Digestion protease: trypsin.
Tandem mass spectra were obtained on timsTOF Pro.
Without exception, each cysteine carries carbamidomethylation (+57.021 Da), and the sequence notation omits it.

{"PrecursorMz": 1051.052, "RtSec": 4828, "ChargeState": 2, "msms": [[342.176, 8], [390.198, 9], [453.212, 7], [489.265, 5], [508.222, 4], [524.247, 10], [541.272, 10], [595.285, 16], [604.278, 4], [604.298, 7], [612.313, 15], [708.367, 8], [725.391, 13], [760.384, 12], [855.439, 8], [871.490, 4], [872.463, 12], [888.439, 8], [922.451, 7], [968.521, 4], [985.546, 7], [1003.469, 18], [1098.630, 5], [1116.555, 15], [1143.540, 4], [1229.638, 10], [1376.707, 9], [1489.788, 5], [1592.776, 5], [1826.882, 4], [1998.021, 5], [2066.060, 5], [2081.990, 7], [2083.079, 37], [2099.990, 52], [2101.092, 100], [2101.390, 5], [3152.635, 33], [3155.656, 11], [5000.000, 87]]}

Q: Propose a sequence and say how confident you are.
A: QNVQAALFLLDQGVDVNEK (prob. 99%)

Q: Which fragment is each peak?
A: 342.176 [b3]; 390.198 [y3]; 453.212 [b4-NH3]; 489.265 [y4]; 524.247 [b5-NH3]; 541.272 [b5]; 595.285 [b6-NH3]; 604.298 [y5]; 612.313 [b6]; 708.367 [b7-NH3]; 725.391 [b7]; 760.384 [y7]; 855.439 [b8-NH3]; 872.463 [b8]; 888.439 [y8]; 968.521 [b9-NH3]; 985.546 [b9]; 1003.469 [y9]; 1098.630 [b10]; 1116.555 [y10]; 1229.638 [y11]; 1376.707 [y12]; 1489.788 [y13]; 2101.092 [p]
Probably mixed in: CLFSPDMTLLATTSADGTAK (2+), giving 508.222 [b4]; 922.451 [y10]; 1592.776 [y16]; 1826.882 [y18]